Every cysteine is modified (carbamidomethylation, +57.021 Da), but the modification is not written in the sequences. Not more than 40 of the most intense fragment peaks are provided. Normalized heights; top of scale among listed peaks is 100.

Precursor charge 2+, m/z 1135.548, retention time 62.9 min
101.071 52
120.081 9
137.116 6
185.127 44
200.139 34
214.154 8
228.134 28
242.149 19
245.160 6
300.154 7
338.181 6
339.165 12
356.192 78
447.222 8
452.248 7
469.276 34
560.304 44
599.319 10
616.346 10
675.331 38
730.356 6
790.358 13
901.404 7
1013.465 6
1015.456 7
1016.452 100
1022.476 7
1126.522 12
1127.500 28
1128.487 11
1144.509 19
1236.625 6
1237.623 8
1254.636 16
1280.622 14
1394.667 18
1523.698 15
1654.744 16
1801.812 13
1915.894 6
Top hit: NLQLFMENK[+8.0142]QPEDDLFDR[+10.0083] (99%)
Mods: a heavy SILAC label on K9 and a heavy SILAC label on R18
Monoisotopic mass: 2269.0804 Da
Explained intensity: 89%
Backbone bonds with an ion: 15 of 17
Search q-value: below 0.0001
From protein: DNA topoisomerase 1 (TOP1, P11387)
Protein positions: 550-567
Fragment matches: [(185.13, "y1"), (300.15, "y2"), (447.22, "y3"), (560.30, "y4"), (675.33, "y5"), (790.36, "y6"), (1016.45, "y8"), (1144.51, "y9"), (1280.62, "y10"), (1394.67, "y11"), (1523.70, "y12"), (1654.74, "y13"), (1801.81, "y14"), (901.40, "y14^2+"), (228.13, "b2"), (356.19, "b3"), (469.28, "b4"), (616.35, "b5"), (1254.64, "b10"), (1013.47, "y16-NH3^2+"), (338.18, "b3-H2O"), (339.17, "b3-NH3"), (452.25, "b4-NH3"), (599.32, "b5-NH3"), (730.36, "b6-NH3"), (1236.63, "b10-H2O"), (200.14, "a2"), (214.15, "LQ-CO internal"), (242.15, "LQ internal"), (101.07, "Imm-Q"), (120.08, "Imm-F"), (1237.62, "b10-H2O 13C")]

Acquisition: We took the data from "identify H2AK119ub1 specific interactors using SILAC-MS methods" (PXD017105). This sample is of Homo sapiens origin. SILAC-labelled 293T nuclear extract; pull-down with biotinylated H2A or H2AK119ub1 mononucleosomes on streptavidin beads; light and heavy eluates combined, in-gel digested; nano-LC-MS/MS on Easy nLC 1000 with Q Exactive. Conditions of this sample: strain: HEK293T; material: nuclear extract pull-down; extract: mononucleosome pull-down, in-gel digest; bait: H2AK119ub1 mononucleosome and unmodified H2A mononucleosome mixed. Digestion was done with trypsin. How were the spectra acquired? On Q Exactive, using HCD.